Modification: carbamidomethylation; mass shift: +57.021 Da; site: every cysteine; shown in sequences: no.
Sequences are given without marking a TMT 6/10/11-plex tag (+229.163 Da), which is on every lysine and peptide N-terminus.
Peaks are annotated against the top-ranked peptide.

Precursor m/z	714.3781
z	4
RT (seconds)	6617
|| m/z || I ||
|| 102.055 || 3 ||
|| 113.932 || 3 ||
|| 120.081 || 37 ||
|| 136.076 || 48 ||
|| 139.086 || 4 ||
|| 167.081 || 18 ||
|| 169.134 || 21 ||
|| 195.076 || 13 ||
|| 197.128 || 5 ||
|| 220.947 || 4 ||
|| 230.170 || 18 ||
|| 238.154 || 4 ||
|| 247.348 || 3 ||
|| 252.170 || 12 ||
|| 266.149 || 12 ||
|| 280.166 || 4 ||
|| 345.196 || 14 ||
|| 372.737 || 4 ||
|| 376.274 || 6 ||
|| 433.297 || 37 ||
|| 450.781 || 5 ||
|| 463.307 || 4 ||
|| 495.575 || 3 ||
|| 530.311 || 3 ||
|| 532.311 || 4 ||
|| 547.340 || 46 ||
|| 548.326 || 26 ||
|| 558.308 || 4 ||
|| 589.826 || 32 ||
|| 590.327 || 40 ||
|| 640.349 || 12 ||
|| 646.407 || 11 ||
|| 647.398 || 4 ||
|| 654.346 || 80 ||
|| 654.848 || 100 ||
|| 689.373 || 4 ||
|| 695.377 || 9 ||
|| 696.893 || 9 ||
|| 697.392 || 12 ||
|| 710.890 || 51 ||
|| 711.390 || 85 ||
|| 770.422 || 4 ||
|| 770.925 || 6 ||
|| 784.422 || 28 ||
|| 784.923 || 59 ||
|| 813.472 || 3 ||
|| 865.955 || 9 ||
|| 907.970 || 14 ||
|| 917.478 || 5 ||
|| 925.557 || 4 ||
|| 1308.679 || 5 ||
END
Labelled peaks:
102.06,immonium E
120.08,immonium F
136.08,immonium Y
169.13,int(PV-CO)
197.13,int(PV)
230.17,intact tag
345.20,b1
376.27,y1
433.30,y2
450.78,b4 2+
530.31,y3-NH3
532.31,b5 2+
547.34,y3
589.83,b6 2+
590.33,b6 2+ M+1
646.41,y4
654.35,b7 2+
654.85,b7 2+ M+1
710.89,b8 2+
711.39,b8 2+ M+1
784.42,b9 2+
865.96,b10 2+
907.97,b11-NH3 2+
925.56,y7-H3PO4
Match: DKPTYDEIFYTLS[Phospho]PVNGK (85%); DKPTYDEIFYT[Phospho]LSPVNGK (5%)
The fragments leave the site open.
Modifications: phosphorylation on S13; Calculated mass: 2853.4810 Da; Matched intensity: 74%; Protein match: EH domain-containing protein 1 (Ehd1, Q9WVK4); Position in protein: 444-461; Taxon: Mus musculus; Observed mass: 2853.483 Da; Residues the ladder does not order: K2-T4, T11-P14

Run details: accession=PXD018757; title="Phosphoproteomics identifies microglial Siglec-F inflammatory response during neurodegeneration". The sample originates from Mus musculus. Experimental condition: method: TMT labelled, phosphopeptide enrichment, LC-MS/MS. Proteins were cut into peptides with trypsin. Peptides were fragmented with HCD.